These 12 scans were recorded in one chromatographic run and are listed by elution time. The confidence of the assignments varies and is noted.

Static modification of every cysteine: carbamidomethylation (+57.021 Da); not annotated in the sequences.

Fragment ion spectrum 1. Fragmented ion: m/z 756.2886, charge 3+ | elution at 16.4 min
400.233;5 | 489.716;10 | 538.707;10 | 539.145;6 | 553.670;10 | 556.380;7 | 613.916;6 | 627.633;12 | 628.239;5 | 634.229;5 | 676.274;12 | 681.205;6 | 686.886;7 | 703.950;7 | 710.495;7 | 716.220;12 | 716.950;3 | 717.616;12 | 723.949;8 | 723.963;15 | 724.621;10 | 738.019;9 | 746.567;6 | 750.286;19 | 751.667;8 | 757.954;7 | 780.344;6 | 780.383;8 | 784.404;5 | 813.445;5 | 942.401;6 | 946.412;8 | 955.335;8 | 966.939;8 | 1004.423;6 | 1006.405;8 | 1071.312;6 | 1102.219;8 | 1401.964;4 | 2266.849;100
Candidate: unidentified

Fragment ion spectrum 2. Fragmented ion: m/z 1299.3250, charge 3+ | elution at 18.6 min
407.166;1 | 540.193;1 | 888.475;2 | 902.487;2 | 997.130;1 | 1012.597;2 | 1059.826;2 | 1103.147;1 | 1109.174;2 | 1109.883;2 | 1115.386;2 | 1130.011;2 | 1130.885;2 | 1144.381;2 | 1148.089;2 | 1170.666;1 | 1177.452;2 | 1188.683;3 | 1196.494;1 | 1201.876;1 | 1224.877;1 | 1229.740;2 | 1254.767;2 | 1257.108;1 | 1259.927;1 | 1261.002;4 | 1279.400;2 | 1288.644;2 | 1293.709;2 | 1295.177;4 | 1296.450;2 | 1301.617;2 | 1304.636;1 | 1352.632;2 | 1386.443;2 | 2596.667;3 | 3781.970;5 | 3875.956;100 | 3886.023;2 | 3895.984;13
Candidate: none found

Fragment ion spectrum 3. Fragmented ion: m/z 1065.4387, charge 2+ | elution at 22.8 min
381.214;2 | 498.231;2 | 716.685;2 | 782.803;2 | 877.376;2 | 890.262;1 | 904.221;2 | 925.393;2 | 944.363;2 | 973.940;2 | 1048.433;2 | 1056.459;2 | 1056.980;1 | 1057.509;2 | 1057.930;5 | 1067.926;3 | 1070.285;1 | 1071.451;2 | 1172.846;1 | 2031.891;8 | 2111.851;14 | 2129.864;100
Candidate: unassigned

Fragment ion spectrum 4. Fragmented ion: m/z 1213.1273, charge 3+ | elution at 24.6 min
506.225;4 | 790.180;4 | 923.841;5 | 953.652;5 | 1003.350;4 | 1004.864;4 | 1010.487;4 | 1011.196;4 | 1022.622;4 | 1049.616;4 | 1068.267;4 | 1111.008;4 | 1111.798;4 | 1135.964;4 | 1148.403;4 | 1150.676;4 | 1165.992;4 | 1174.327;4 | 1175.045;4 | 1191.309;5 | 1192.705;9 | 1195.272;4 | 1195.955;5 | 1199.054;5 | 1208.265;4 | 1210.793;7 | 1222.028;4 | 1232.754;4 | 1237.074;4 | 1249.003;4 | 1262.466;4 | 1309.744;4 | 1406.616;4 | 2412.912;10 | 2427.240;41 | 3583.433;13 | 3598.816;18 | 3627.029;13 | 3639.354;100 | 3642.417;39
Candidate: unassigned

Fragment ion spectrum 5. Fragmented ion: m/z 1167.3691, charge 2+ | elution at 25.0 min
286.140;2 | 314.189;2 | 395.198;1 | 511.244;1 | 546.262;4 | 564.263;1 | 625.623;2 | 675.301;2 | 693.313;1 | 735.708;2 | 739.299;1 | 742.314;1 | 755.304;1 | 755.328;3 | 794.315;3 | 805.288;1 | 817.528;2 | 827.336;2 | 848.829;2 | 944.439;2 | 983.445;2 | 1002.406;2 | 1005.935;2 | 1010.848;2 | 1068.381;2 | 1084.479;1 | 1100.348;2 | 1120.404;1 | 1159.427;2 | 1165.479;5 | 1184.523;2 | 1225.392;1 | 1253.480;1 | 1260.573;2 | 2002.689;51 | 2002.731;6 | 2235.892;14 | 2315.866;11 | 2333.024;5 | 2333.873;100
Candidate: none found

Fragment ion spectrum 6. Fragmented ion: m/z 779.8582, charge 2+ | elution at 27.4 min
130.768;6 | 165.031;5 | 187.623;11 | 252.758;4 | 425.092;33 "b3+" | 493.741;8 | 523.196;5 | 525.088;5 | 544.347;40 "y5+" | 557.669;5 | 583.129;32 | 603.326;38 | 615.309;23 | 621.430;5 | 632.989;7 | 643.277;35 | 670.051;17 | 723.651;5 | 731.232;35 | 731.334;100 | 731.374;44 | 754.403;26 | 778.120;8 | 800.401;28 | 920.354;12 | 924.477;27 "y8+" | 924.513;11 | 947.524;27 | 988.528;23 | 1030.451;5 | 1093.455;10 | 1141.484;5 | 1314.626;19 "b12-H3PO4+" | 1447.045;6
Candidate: CPS(+79.97)PINEHNGLIK (prob. 0.70); alternatively anything else (prob. 0.30)

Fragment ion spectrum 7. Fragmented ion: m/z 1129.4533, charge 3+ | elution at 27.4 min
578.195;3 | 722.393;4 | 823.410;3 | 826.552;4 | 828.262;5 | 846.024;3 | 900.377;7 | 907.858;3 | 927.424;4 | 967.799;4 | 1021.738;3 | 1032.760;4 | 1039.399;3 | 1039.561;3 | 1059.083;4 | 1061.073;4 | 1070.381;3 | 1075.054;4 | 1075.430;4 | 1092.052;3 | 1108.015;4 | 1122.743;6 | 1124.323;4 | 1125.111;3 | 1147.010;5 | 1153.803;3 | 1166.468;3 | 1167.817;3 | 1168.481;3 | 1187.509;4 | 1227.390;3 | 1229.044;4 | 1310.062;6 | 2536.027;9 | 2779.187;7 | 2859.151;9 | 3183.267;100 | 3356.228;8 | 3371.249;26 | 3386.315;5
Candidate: unidentified

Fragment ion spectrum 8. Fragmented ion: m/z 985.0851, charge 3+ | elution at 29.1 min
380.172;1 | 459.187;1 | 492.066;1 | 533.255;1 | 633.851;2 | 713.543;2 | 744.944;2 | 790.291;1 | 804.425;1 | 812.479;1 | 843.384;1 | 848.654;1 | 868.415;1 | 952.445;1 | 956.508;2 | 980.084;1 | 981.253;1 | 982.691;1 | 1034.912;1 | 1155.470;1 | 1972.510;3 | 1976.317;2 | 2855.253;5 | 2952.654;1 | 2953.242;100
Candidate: no peptide assigned

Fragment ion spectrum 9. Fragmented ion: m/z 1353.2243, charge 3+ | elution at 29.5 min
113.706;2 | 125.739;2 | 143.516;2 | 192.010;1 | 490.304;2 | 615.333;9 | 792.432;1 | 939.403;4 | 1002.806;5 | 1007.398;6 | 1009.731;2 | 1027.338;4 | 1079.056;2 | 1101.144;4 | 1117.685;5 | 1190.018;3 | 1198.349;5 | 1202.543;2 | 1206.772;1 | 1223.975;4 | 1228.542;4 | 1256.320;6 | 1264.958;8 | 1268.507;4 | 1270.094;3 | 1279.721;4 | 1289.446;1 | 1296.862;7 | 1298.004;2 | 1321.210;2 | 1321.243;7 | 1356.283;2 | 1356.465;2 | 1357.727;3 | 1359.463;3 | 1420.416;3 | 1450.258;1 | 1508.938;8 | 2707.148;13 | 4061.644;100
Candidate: unidentified

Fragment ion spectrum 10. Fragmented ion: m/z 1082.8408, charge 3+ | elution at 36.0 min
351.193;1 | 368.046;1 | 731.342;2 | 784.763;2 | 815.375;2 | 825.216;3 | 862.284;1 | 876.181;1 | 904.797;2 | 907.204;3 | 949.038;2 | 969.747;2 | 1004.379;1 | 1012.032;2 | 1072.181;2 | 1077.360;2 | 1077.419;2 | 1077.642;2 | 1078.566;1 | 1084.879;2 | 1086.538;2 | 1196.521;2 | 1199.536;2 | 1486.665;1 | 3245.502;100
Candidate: no reliable match

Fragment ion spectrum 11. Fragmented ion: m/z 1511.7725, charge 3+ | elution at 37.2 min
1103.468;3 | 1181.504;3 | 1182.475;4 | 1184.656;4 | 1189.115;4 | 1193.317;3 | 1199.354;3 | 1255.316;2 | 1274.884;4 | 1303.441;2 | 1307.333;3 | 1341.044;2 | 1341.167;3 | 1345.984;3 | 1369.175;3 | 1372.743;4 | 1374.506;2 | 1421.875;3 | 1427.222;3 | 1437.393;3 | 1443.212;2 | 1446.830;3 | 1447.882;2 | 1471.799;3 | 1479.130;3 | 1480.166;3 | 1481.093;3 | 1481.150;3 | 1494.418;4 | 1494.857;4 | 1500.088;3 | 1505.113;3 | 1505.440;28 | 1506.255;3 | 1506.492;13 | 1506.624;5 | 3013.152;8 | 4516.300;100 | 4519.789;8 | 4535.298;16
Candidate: not identified

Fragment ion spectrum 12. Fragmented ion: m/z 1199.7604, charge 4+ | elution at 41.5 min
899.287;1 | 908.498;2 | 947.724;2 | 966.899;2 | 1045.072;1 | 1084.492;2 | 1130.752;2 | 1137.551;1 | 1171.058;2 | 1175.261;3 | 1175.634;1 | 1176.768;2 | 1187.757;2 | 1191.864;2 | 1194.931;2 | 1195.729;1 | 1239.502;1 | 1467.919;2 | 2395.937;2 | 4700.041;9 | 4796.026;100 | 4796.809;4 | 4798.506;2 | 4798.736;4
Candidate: none found

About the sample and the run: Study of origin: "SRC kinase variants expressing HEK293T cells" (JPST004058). Biological source: Homo sapiens. Experimental condition: strain: HEK293T; material: cell lysate; extract: TiO2 phosphopeptide enrichment. Proteolytic enzyme: trypsin.